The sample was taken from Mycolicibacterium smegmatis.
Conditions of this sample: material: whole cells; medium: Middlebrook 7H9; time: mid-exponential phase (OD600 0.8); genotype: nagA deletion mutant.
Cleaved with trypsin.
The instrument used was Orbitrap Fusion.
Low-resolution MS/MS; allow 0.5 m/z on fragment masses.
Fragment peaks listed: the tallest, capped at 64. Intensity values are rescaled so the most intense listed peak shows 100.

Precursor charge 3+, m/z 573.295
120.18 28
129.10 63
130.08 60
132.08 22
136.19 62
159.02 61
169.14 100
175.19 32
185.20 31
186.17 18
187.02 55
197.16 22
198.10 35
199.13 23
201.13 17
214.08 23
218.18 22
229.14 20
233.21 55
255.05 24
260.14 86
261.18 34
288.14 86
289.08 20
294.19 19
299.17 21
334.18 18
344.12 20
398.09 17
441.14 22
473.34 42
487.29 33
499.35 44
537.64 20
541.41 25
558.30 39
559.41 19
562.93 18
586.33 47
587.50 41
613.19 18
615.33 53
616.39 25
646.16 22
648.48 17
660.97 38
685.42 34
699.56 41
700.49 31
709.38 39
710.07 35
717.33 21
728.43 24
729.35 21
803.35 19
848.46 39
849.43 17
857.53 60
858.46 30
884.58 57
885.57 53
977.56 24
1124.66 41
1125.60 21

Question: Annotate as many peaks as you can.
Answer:
- 120.18: immonium F
- 129.10: y1-H2O
- 136.19: immonium Y
- 159.02: immonium W
- 187.02: b2
- 398.09: b5
- 441.14: y10+++
- 473.34: y11+++
- 499.35: y4
- 562.93: y8++
- 660.97: y10++
- 685.42: y5
- 709.38: y11++
- 848.46: y6
- 849.43: y6 13C
- 977.56: y7
- 1124.66: y8
- 1125.60: y8 13C

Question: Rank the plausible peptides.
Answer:
#1 EGGGPPVFEYWVRPK (confident, 99%)